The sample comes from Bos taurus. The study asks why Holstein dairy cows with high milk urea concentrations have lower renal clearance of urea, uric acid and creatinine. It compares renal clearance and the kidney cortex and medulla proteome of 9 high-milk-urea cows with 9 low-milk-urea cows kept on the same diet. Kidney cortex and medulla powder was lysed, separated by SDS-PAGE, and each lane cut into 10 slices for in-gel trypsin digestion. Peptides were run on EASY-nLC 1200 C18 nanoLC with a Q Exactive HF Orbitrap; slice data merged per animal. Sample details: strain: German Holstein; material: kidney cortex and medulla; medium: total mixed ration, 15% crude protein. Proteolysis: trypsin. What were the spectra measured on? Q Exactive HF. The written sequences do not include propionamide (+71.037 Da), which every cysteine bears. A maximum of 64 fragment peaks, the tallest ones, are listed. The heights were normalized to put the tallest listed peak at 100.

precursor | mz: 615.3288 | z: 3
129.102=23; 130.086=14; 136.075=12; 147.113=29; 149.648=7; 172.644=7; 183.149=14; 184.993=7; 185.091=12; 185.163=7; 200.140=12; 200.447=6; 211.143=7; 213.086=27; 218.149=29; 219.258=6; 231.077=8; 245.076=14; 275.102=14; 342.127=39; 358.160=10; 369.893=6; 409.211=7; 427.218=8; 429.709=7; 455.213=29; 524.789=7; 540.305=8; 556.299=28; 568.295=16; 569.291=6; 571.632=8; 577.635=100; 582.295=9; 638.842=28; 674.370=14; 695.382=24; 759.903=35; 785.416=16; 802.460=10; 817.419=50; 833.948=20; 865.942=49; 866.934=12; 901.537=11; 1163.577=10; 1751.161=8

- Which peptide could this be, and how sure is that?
  IPDEIIDM[Oxidation]VKEEVVAK
Certainty: 0.99
Lower-ranked matches: -

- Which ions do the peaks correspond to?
  577.635 → y(15)^3+
817.419 → y(14)^2+
865.942 → y(15)^2+
342.127 → int PDE
759.903 → y(13)^2+
455.213 → b(4)
147.113 → y(1)
218.149 → y(2)
638.842 → y(11)^2+
213.086 → int PD
695.382 → y(12)^2+
129.102 → y(1)-18
833.948 → y(15)-64^2+
785.416 → y(14)-64^2+
568.295 → b(5)
130.086 → y(1)-17
674.370 → y(6)
183.149 → a(2)
245.076 → int DE
200.140 → y(2)-18
185.091 → int PD-28
901.537 → y(8)
1163.577 → y(10)
802.460 → y(7)
358.160 → int DEI
582.295 → y(10)^2+
427.218 → a(4)
524.789 → y(9)^2+
211.143 → b(2)